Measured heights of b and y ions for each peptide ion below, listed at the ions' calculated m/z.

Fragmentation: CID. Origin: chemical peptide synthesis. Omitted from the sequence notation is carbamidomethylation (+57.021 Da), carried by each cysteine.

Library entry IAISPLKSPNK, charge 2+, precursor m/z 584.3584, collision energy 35
185.128  23 b(2)
261.156  7 y(2)
287.171  3 y(5)^2
298.213  24 b(3)
358.208  26 y(3)
362.242  1 b(7)^2
385.245  32 b(4)
405.758  3 b(8)^2
435.756  24 y(8)^2
445.241  43 y(4)
454.284  11 b(9)^2
482.297  16 b(5)
511.306  10 b(10)^2
527.816  33 y(10)^2
573.336  19 y(5)
595.381  4 b(6)
686.420  12 y(6)
723.476  16 b(7)
783.472  100 y(7)
810.508  11 b(8)
870.504  57 y(8)
907.561  5 b(9)
983.588  9 y(9)
1021.604  5 b(10)
1054.625  1 y(10)

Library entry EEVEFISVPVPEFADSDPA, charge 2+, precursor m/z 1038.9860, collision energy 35
358.161  1 b(3)
389.167  4 y(4)
487.203  1 b(4)
504.194  1 y(5)
575.231  3 y(6)
634.272  8 b(5)
747.356  22 b(6)
834.388  5 b(7)
851.342  8 y(8)
933.456  47 b(8)
948.395  40 y(9)
1030.509  6 b(9)
1129.578  13 b(10)
1144.516  100 y(11)
1226.630  3 b(11)
1243.584  7 y(12)
1330.616  14 y(13)
1355.673  3 b(12)
1443.700  5 y(14)
1502.741  1 b(13)
1573.778  1 b(14)
1590.769  3 y(15)
1688.805  1 b(15)
1719.811  3 y(16)
1818.880  2 y(17)
1890.864  11 b(17)

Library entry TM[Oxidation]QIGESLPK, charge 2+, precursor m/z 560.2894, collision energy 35
244.166  26 y(2)
249.090  27 b(2)
287.166  1 y(5)^2
315.676  1 y(6)^2
357.250  8 y(3)
372.219  1 y(7)^2
377.149  19 b(3)
436.248  3 y(8)^2
444.282  18 y(4)
490.233  35 b(4)
509.766  14 y(9)^2
547.254  3 b(5)
573.324  6 y(5)
630.346  81 y(6)
676.297  8 b(6)
743.430  37 y(7)
763.329  4 b(7)
871.488  100 y(8)
876.413  20 b(8)
973.466  2 b(9)
1018.524  1 y(9)

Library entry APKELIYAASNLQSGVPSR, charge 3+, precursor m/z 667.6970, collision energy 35
229.640  1 y(4)^2
258.150  1 y(5)^2
262.151  1 y(2)
270.163  1 b(5)^2
297.192  1 b(3)
359.204  100 y(3)
365.696  1 y(7)^2
408.237  1 b(7)^2
422.238  4 y(8)^2
426.235  2 b(4)
443.755  3 b(8)^2
458.272  10 y(4)
479.259  4 y(9)^2
479.274  4 b(9)^2
515.294  24 y(5)
522.775  3 y(10)^2
522.790  3 b(10)^2
539.319  3 b(5)
558.294  2 y(11)^2
579.811  11 b(11)^2
593.812  3 y(12)^2
602.326  42 y(6)
636.353  16 b(12)^2
652.403  17 b(6)
675.344  1 y(13)^2
730.384  34 y(7)
743.899  10 b(14)^2
772.409  4 b(15)^2
788.428  1 y(15)^2
815.466  14 b(7)
843.468  7 y(8)
852.949  1 y(16)^2
886.503  9 b(8)
916.997  1 y(17)^2
957.511  11 y(9)
957.540  11 b(9)
965.523  1 y(18)^2
1044.543  8 y(10)
1044.572  8 b(10)
1115.580  2 y(11)
1158.615  3 b(11)
1186.617  1 y(12)
1271.699  3 b(12)
1349.681  1 y(13)
1399.758  1 b(13)
1543.812  1 b(15)
1575.849  1 y(15)

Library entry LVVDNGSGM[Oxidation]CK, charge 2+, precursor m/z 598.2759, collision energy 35
213.160  35 b(2)
299.620  1 y(5)^2
307.143  10 y(2)
312.228  10 b(3)
328.131  1 y(6)^2
385.152  2 y(7)^2
427.255  13 b(4)
442.665  3 y(8)^2
454.179  4 y(3)
492.200  87 y(9)^2
511.200  17 y(4)
541.298  15 b(5)
541.734  15 y(10)^2
598.232  1 y(5)
598.320  1 b(6)
655.254  27 y(6)
685.352  4 b(7)
742.373  1 b(8)
769.297  27 y(7)
884.324  55 y(8)
889.408  4 b(9)
983.392  100 y(9)
1049.439  2 b(10)
1082.460  1 y(10)

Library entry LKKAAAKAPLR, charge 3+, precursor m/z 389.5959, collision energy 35
175.119  13 y(1)
193.132  8 y(3)^2
228.650  5 y(4)^2
242.186  12 b(2)
256.681  1 b(5)^2
288.203  3 y(2)
292.698  6 y(5)^2
328.216  7 y(6)^2
356.247  42 b(7)^2
363.735  5 y(7)^2
370.281  4 b(3)
385.256  18 y(3)
391.766  1 b(8)^2
399.253  13 y(8)^2
440.292  1 b(9)^2
441.318  3 b(4)
456.293  43 y(4)
463.301  100 y(9)^2
496.834  5 b(10)^2
512.355  11 b(5)
527.348  44 y(10)^2
583.393  9 b(6)
584.388  6 y(5)
655.425  2 y(6)
711.488  4 b(7)
726.462  2 y(7)
782.525  2 b(8)
797.499  2 y(8)

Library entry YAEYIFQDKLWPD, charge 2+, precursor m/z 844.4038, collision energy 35
364.150  1 b(3)
387.195  1 y(6)^2
417.177  6 y(3)
451.224  1 y(7)^2
527.214  2 b(4)
530.261  1 y(4)
581.301  1 y(9)^2
636.319  1 b(10)^2
640.298  3 b(5)
658.356  2 y(5)
727.354  4 y(11)^2
729.359  10 b(11)^2
762.872  1 y(12)^2
773.383  6 y(6)
777.885  9 b(12)^2
787.366  3 b(6)
901.441  3 y(7)
915.425  3 b(7)
1030.452  2 b(8)
1048.510  9 y(8)
1158.547  2 b(9)
1161.594  3 y(9)
1271.631  15 b(10)
1324.657  1 y(10)
1453.700  1 y(11)
1457.710  100 b(11)

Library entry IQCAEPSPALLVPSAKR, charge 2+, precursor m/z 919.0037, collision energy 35
303.214  1 y(2)
374.251  1 y(3)
402.181  4 b(3)
442.290  1 y(8)^2
461.283  1 y(4)
473.218  1 b(4)
526.335  1 y(10)^2
558.336  52 y(5)
602.260  10 b(5)
618.377  4 y(12)^2
657.404  17 y(6)
699.313  1 b(6)
718.417  1 y(14)^2
770.488  10 y(7)
786.345  4 b(7)
798.432  17 y(15)^2
862.462  5 y(16)^2
883.398  8 b(8)
883.572  8 y(8)
954.435  2 b(9)
954.609  2 y(9)
1051.662  18 y(10)
1067.519  4 b(10)
1138.694  6 y(11)
1180.603  7 b(11)
1235.747  100 y(12)
1279.672  20 b(12)
1364.790  8 y(13)
1435.827  6 y(14)
1463.756  1 b(14)
1534.793  1 b(15)
1595.857  4 y(15)
1662.888  1 b(16)

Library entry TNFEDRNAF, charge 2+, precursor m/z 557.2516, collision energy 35
166.086  10 y(1)
216.098  31 b(2)
237.123  7 y(2)
254.137  1 y(4)^2
351.166  2 y(3)
363.166  15 b(3)
376.172  1 y(6)^2
382.172  1 b(6)^2
439.194  5 b(7)^2
449.706  11 y(7)^2
474.712  100 b(8)^2
492.209  9 b(4)
506.728  3 y(8)^2
507.267  10 y(4)
607.236  4 b(5)
622.294  28 y(5)
751.337  38 y(6)
763.337  6 b(6)
877.380  10 b(7)
898.405  69 y(7)
948.417  28 b(8)
1012.448  1 y(8)

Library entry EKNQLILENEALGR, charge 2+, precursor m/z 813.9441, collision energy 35
232.140  1 y(2)
258.145  1 b(2)
345.224  4 y(3)
372.188  2 b(3)
416.262  8 y(4)
420.253  1 b(7)^2
451.241  1 y(8)^2
500.246  3 b(4)
545.304  6 y(5)
606.317  1 b(10)^2
613.330  6 b(5)
628.354  1 y(11)^2
659.347  27 y(6)
685.375  1 y(12)^2
698.378  1 b(12)^2
726.414  12 b(6)
749.423  15 y(13)^2
788.390  39 y(7)
839.499  9 b(7)
901.474  100 y(8)
968.541  8 b(8)
1014.558  74 y(9)
1082.584  3 b(9)
1127.642  29 y(10)
1211.627  4 b(10)
1255.700  12 y(11)
1282.664  4 b(11)
1369.743  23 y(12)
1395.748  8 b(12)
1452.769  2 b(13)

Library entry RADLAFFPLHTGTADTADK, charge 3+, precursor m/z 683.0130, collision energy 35
217.616  2 y(4)^2
228.146  3 b(2)
262.140  7 y(2)
264.150  1 b(5)^2
275.129  2 y(5)^2
310.648  1 y(6)^2
333.177  4 y(3)
343.172  12 b(3)
361.172  1 y(7)^2
411.219  9 b(7)^2
434.225  38 y(4)
440.206  5 y(9)^2
456.257  7 b(4)
459.745  13 b(8)^2
508.736  47 y(10)^2
516.287  4 b(9)^2
527.294  14 b(5)
549.251  5 y(5)
565.278  5 y(11)^2
584.817  59 b(10)^2
613.804  48 y(12)^2
620.289  13 y(6)
635.341  60 b(11)^2
663.851  30 b(12)^2
674.362  99 b(6)
687.338  1 y(13)^2
714.375  8 b(13)^2
721.336  10 y(7)
749.894  16 b(14)^2
760.873  15 y(14)^2
778.358  60 y(8)
796.391  7 y(15)^2
807.407  71 b(15)^2
821.430  100 b(7)
852.933  22 y(16)^2
879.405  66 y(9)
910.447  20 y(17)^2
945.965  25 y(18)^2
950.963  59 b(18)^2
1016.464  28 y(10)
1031.567  62 b(9)
1129.548  5 y(11)
1168.626  2 b(10)
1226.601  16 y(12)
1269.674  1 b(11)
1326.695  1 b(12)
1373.670  2 y(13)